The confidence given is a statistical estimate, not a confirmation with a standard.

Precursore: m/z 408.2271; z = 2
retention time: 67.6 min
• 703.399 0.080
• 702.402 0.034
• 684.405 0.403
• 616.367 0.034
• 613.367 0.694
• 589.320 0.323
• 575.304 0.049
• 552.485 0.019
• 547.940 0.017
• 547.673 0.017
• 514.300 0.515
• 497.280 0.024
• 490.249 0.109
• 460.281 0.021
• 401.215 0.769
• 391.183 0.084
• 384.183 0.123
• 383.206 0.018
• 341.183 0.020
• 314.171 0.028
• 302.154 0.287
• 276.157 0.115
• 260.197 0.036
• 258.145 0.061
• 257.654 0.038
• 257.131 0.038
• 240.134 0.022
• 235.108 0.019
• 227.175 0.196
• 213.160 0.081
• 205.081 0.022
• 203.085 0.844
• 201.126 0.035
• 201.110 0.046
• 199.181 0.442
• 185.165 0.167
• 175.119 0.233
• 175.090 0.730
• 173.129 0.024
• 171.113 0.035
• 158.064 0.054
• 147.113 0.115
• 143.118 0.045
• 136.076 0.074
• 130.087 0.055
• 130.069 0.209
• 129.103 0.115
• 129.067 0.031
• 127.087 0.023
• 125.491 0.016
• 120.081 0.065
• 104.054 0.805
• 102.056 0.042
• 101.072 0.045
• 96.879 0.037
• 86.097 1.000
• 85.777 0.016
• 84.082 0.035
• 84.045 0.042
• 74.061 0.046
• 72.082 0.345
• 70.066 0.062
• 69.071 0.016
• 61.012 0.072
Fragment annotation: 86.097: imm. L/I | 203.085: b2 | 104.054: imm. M | 401.215: y3 | 175.090: a2 | 613.367: y5 | 514.300: y4 | 684.405: y6 | 72.082: imm. V | 302.154: b3 | 175.119: y1 | 185.165: internal VL-CO | 213.160: internal VL | 70.066: imm. P | 143.118: internal AV-CO | 102.056: imm. E | 84.045: imm. E-H2O | 257.654: y4^2 | 171.113: internal AV | 383.206: y3-H2O
Suggested sequence: MAVLPER (98%)
Calculated mass: 814.4371 Da
Bonds covered: 5 of 6
Source protein: 5'-3' exoribonuclease 1 (XRN1, P22147)
Organism: Saccharomyces cerevisiae
Measured neutral mass: 814.440 Da
Specificity: one end was not made by the enzyme
Residues whose order the peaks leave open: P5-E6

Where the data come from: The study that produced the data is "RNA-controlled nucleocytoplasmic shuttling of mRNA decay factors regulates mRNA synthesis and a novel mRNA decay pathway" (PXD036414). This one is from Saccharomyces cerevisiae. FLAG-tagged Xrn1 interactome affinity purified from yeast, separated by SDS-PAGE, in-gel trypsin digestion, LC-MS/MS on Q Exactive. Sample details: treatment: anti-FLAG pull-down (bait Xrn1-FLAG); extract: SDS-PAGE in-gel tryptic digest. The digest was prepared with trypsin. Instrument: Q Exactive, HCD.